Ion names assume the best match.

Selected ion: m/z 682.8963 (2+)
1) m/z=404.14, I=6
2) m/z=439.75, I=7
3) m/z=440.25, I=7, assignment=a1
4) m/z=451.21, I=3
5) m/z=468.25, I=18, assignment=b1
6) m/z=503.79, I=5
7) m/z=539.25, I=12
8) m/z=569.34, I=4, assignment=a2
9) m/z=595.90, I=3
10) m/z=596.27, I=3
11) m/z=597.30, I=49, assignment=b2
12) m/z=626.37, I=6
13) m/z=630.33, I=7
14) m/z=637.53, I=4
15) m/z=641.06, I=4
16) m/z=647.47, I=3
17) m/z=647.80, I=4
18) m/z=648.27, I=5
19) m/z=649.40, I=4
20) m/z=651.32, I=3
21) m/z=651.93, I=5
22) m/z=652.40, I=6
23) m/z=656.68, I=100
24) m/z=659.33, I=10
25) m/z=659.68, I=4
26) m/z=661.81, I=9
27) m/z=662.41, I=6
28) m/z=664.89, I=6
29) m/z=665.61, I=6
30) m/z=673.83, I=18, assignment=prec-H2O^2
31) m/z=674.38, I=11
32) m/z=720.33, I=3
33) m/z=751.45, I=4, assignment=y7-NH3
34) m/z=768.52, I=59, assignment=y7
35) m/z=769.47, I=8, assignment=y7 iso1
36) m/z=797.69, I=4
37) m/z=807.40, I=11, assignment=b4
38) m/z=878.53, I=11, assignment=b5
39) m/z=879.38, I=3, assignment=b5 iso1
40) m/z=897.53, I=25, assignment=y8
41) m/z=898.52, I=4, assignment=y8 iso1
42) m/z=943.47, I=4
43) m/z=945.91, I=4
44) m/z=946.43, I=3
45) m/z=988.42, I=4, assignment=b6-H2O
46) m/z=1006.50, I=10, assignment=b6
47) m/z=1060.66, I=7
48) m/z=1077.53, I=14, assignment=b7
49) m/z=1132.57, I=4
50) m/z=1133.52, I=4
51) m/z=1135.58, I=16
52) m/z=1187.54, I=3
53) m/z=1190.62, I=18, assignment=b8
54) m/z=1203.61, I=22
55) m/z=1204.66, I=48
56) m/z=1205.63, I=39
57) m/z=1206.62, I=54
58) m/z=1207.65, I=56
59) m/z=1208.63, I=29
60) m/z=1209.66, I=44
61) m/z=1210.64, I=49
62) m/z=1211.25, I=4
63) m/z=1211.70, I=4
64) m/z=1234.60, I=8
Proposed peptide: (+304.21)-YEPLAQAIR
Est. probability: 99%
Chemical formula: C56[13C]7H102N14[15N]2O17
Mass error: -0.3 ppm
Backbone bonds with an ion: 7 of 8
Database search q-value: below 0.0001
Residues whose order the peaks leave open: P3-L4

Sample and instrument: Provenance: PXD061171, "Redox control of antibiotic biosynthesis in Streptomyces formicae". The sample derives from Streptomyces formicae. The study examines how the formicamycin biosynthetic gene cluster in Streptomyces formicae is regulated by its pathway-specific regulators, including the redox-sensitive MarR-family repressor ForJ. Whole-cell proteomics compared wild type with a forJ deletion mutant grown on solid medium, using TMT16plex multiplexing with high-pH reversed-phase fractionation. Experimental condition: material: whole-cell biomass; medium: SFM agar; time: 5 days growth. Enzyme used for proteolysis: trypsin. The mass spectrometer used was Orbitrap Eclipse, with CID as the fragmentation method. MS2 resolution: low (0.5 m/z tolerance).